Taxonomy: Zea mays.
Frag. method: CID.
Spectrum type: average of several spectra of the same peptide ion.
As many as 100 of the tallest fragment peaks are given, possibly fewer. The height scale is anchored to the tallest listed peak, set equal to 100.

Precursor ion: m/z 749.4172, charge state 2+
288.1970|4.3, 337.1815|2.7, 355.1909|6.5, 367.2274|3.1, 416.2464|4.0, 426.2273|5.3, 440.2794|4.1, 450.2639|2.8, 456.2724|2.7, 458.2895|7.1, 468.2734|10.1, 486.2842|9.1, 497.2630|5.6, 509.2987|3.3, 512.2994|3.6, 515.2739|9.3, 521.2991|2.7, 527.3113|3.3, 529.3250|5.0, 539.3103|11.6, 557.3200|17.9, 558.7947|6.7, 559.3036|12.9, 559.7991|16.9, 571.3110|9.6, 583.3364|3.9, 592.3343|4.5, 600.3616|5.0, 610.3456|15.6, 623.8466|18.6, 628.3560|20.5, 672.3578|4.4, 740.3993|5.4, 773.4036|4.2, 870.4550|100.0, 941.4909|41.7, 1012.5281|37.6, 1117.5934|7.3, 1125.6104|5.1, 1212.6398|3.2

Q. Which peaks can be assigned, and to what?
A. 288.1970 = y2+ | 571.3110 = y5+ | 672.3578 = y6+ | 773.4036 = y7+ | 870.4550 = y8+ | 941.4909 = y9+ | 1012.5281 = y10+ | 1125.6104 = y11+ | 1212.6398 = y12+ | 486.2842 = b5+ | 557.3200 = b6+ | 628.3560 = b7+ | 355.1909 = b4-H2O+ | 468.2734 = b5-H2O+ | 539.3103 = b6-H2O+ | 610.3456 = b7-H2O+ | 458.2895 = a5+ | 529.3250 = a6+ | 600.3616 = a7+ | 740.3993 = parent-H2O++

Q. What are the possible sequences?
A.
#1 LATSLAAPTTPADLR, firm

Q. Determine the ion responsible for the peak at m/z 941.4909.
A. The ion at m/z 941.4909 is y9+, corresponding to the last 9 residues (APTTPADLR), charge 1+.

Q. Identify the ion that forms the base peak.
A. m/z 870.4550: y8+, the last 8 residues (PTTPADLR), charge 1+.

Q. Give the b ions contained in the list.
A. b5, b6 and b7.